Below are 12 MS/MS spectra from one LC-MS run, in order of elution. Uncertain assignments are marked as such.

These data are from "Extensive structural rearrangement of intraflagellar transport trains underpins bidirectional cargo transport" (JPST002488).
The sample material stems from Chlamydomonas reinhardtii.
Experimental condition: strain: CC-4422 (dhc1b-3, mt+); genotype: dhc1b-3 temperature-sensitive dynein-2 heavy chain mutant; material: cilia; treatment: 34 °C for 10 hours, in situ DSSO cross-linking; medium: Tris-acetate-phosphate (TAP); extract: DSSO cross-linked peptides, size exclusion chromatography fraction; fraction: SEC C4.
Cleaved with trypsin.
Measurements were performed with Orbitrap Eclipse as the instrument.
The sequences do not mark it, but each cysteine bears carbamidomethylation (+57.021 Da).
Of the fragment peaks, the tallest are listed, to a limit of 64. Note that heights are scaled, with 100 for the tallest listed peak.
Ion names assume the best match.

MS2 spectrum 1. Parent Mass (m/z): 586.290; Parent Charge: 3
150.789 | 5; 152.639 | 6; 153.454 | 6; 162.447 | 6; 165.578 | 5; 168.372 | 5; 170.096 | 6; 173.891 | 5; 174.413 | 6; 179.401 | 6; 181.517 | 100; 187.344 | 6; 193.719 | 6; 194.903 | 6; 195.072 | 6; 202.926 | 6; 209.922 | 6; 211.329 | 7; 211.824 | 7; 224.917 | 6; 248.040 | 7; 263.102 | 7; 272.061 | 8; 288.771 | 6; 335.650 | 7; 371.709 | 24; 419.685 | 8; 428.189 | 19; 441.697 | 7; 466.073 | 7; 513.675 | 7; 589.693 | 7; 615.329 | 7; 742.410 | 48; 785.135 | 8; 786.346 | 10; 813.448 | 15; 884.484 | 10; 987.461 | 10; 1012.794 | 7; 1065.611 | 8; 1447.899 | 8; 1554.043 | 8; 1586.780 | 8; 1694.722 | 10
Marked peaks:
y7 742.410
y7++ 371.709
y8 +A 813.448
y9 +A 884.484
b9 786.346
b10-H2O++ 428.189
Possible identities:
* GGRGNDSAASAAPQAAVEK (uncertain)

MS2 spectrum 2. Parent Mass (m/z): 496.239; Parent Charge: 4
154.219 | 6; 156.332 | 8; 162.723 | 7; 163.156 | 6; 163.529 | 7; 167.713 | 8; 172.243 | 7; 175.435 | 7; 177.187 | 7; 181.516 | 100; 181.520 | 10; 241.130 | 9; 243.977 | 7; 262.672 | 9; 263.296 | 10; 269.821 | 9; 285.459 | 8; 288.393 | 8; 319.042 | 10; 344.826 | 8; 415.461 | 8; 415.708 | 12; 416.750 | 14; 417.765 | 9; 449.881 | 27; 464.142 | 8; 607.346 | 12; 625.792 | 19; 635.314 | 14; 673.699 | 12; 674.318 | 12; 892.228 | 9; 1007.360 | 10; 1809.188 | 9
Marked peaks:
y7++ 415.708
y11++ 625.792
y12++ +P 674.318
y12+++ 449.881
b6 635.314
Possible identities:
* LHTEPGPGAYESHTTTQR (uncertain)

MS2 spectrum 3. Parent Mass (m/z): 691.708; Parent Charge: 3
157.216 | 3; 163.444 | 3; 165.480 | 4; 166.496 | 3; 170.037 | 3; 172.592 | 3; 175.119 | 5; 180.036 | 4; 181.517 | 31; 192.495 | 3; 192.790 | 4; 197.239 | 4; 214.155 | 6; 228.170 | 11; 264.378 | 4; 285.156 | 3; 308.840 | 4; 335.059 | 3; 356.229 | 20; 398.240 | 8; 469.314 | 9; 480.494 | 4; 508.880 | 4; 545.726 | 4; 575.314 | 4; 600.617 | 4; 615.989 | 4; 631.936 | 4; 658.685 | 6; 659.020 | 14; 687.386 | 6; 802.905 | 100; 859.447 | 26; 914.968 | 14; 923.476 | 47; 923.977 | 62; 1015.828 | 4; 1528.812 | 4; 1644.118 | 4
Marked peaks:
y1 +R 175.119
y14++ 802.905
y15++ +I 859.447
y16++ +Q 923.476
y16+++ 615.989
y17+++ +K 658.685
b2 +VK 228.170
b3 +Q 356.229
b4 +I 469.314
y16-NH3++ 914.968
y17+++ isotope 659.020
y16++ isotope 923.977
Possible identities:
* VKQIPTEEGRNAELAVYR (uncertain)

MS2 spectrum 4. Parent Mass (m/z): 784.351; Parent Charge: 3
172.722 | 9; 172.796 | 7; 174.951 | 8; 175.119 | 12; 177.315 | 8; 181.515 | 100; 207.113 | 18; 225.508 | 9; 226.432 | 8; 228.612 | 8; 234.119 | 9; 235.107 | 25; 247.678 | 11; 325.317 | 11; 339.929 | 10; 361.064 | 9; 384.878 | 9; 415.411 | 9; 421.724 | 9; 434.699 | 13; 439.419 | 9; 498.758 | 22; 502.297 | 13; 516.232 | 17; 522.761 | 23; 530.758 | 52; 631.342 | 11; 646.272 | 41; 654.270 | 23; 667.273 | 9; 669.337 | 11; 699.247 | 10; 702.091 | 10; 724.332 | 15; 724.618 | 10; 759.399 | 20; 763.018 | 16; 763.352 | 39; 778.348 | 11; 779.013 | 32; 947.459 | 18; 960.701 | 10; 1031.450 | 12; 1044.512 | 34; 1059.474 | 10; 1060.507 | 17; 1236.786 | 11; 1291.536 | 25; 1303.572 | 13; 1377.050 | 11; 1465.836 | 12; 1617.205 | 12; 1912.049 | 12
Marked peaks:
y1 +R 175.119
y4 +VLD 502.297
y5 +E 631.342
y6 +Q 759.399
y9 +PGM[Oxidation] 1060.507
y9++ 530.758
b2 +YA 235.107
b9 1031.450
b9++ 516.232
b11 +ME 1291.536
b11++ 646.272
y9-CH4SO++ 498.758
y11-NH3 1303.572
a2 207.113
precursor-CH4SO+++ 763.018
precursor-H2O+++ 778.348
precursor-CH4SO+++ isotope 763.352
Possible identities:
* YATTHREGDMEPGM[Oxidation]QEVLDR (favoured)
* YATTHREGDM[Oxidation]EPGMQEVLDR (outside chance)

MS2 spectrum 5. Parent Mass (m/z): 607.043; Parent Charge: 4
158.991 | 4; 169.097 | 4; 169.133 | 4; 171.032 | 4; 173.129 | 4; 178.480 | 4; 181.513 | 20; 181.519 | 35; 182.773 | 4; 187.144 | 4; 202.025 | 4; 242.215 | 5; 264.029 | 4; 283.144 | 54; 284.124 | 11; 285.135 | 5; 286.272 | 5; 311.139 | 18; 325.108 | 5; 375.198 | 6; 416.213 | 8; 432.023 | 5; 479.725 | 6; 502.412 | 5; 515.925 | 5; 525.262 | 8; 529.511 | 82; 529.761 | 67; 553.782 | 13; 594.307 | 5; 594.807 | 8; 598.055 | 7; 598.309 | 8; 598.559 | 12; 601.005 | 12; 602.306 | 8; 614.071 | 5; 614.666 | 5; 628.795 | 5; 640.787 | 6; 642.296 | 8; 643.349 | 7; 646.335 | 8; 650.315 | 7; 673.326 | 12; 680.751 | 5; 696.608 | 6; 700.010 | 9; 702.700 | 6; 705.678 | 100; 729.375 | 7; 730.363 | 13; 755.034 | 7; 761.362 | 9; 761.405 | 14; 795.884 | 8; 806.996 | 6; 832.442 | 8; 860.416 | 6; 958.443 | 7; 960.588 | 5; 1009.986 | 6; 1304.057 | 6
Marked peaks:
y6 761.405
y7 +A 832.442
y13++ 730.363
y14++ +M 795.884
y18+++ 673.326
y19+++ +P 705.678
y19++++ 529.511
b2 +YF 311.139
a2 283.144
internal-PAD 284.124
y19++++ isotope 529.761
Possible identities:
* YFPADIQMHSFANAASSHFKR (probable)

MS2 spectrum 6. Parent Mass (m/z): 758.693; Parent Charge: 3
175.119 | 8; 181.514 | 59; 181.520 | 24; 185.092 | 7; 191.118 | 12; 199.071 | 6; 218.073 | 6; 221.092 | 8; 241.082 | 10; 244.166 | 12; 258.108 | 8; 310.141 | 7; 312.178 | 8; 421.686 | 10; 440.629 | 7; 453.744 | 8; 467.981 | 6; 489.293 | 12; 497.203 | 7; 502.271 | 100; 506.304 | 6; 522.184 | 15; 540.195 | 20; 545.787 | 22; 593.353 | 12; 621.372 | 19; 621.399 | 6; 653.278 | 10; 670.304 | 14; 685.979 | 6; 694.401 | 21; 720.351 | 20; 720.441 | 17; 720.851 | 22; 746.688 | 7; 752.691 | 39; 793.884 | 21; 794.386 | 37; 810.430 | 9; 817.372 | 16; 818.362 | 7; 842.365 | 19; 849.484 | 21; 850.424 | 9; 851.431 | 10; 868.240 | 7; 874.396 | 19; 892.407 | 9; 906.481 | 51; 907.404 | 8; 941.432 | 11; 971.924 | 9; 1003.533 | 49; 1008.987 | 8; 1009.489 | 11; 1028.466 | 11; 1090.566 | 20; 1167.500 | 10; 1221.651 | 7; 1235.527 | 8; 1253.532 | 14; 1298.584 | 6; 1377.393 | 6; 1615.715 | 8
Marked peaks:
y1 +R 175.119
y2 +H 312.178
y5 +PAL 593.353
y6 +T 694.401
y8 +PD 906.481
y8++ 453.744
y9 +P 1003.533
y9++ 502.271
y10 +S 1090.566
y10++ 545.787
y13++ +GYE 720.351
y14++ +F 793.884
y15++ +L 850.424
y18++ +DTT 1008.987
b2 +QE 258.108
b8 892.407
b2-NH3 241.082
b6-H2O 670.304
b7-H2O 817.372
b7-NH3 818.362
b8-H2O 874.396
b11-H2O 1253.532
precursor-H2O+++ 752.691
internal-SP 185.092
internal-GY 221.092
internal-PPD 310.141
internal-FGYE 497.203
y13++ isotope 720.851
y14++ isotope 794.386
y18++ isotope 1009.489
Possible identities:
* QEDTTLFGYESPPDTPALHR (secure)

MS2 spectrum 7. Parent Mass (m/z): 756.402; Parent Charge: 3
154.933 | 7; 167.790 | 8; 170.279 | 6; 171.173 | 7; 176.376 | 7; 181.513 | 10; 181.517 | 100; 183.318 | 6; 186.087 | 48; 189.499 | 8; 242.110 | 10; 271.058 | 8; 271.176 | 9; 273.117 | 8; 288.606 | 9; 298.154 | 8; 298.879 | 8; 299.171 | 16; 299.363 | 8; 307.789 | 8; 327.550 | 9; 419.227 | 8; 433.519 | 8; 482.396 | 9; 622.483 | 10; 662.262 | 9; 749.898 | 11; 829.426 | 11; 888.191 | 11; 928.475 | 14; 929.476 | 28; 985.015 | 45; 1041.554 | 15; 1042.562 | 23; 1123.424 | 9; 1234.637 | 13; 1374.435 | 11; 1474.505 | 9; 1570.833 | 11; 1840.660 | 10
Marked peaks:
y6 829.426
y11++ 749.898
y14++ +EEV 928.475
y15++ +L 985.015
y16++ +I 1041.554
b2 +AN 186.087
b3 +I 299.171
a3 271.176
Possible identities:
* ANILEEVHKQYIMYQLFK (probable)

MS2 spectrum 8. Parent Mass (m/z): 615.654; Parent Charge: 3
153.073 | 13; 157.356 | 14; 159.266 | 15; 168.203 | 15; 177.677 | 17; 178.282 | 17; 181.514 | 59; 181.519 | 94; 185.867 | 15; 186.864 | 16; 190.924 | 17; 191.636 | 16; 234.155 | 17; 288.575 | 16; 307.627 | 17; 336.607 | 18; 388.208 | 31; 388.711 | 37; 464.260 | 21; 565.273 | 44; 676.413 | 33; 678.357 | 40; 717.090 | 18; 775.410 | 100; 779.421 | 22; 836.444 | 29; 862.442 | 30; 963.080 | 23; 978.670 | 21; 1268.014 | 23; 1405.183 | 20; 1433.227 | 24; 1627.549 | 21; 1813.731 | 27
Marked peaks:
y5 565.273
y6 +I 678.357
y7 +P 775.410
y7++ 388.208
y8 +S 862.442
b4 464.260
b6 +VL 676.413
b7 +C 836.444
Possible identities:
* NLHVVLCFSPIGDAFR (probable)

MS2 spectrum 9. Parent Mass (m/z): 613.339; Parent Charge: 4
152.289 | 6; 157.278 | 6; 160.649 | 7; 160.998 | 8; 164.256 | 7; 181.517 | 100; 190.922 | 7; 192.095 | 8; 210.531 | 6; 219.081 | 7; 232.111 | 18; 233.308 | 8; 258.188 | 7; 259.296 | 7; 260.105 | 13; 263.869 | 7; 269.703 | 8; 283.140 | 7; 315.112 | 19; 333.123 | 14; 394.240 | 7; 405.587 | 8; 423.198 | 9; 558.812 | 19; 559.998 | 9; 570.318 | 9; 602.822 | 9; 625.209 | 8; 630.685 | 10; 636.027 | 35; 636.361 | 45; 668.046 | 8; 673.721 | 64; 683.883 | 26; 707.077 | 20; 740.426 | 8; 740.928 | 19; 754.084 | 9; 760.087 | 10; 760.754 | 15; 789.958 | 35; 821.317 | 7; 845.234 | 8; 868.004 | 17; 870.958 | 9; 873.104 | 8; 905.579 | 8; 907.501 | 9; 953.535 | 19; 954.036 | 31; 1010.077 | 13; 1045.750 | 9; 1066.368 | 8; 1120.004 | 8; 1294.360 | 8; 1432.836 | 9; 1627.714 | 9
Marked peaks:
y9++ 558.812
y11++ +HL 683.883
y12++ +L 740.426
y13++ +V 789.958
y14+++ +V 559.998
y15++ +G 868.004
y17++ +GN 953.535
y17+++ 636.027
y18++ +I 1010.077
y18+++ 673.721
y20+++ +CV 760.087
y20++++ 570.318
b3 +ATC 333.123
b3-H2O 315.112
y17+++ isotope 636.361
y17++ isotope 954.036
Possible identities:
* ATCVIGNGVVLHLPGLFEEIRR (probable)

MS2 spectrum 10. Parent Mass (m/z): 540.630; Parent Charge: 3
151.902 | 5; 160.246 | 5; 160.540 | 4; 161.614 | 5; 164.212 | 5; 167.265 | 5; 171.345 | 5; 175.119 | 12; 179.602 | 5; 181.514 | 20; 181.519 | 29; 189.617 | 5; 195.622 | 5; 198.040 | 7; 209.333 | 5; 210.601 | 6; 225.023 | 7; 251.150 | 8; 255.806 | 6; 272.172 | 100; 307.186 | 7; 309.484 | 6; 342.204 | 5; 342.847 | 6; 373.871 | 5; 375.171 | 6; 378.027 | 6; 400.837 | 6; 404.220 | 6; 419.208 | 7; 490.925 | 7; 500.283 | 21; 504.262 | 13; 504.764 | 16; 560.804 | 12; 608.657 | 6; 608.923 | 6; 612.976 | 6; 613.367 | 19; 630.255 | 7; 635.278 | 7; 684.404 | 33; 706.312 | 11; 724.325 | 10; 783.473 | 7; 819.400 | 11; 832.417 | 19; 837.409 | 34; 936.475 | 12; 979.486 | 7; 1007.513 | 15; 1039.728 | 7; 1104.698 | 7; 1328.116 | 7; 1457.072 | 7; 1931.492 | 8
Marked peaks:
y1 +R 175.119
y2 +P 272.172
y4 +LD 500.283
y5 +L 613.367
y5++ 307.186
y6 +A 684.404
y7 +V 783.473
b7 724.325
b8 +L 837.409
b8++ 419.208
b9 +V 936.475
b10 +A 1007.513
b10++ 504.262
b11++ +L 560.804
b6-H2O 635.278
b7-H2O 706.312
b8-H2O 819.400
internal-HL 251.150
internal-LLD 342.204
b10++ isotope 504.764
Possible identities:
* EEGHLSALVALLDPR (secure)

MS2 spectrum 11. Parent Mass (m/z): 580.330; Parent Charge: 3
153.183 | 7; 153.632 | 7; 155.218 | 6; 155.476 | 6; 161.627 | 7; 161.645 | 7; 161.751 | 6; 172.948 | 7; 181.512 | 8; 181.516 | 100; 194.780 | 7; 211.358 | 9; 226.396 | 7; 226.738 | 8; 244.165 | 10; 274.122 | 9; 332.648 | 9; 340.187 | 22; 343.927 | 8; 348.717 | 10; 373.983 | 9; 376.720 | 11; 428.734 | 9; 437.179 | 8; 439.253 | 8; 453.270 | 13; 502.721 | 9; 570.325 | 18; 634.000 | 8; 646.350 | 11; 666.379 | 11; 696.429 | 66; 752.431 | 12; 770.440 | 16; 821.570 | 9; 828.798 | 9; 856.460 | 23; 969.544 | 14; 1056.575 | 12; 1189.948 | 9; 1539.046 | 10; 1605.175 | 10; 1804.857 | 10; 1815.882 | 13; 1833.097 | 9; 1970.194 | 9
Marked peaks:
y2 +PK 244.165
y6 696.429
y6++ 348.717
y7 +C 856.460
y7++ 428.734
y8 +L 969.544
y9 +S 1056.575
b5 570.325
b7 +LS 770.440
b4-NH3 439.253
b6-NH3 666.379
b7-H2O 752.431
internal-PEL 340.187
internal-PELL 453.270
Possible identities:
* QTLINLSLCPELLPK (probable)

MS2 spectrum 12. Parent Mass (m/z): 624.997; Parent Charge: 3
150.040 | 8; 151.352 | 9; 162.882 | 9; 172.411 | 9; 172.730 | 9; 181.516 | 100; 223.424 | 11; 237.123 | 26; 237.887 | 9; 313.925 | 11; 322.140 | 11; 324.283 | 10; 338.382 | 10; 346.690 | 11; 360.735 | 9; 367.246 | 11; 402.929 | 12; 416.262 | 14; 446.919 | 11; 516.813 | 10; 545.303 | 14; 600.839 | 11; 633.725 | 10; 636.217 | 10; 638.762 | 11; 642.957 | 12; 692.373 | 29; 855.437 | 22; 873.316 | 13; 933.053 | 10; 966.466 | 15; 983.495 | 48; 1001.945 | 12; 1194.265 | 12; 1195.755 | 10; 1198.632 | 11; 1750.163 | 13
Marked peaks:
y3 +QLR 416.262
y4 +E 545.303
y5 +F 692.373
y5++ 346.690
y6 +Y 855.437
y7 +Q 983.495
b3 +TYG 322.140
y7-NH3 966.466
a2 237.123
Possible identities:
* TYGILQTLQYFEQLR (probable)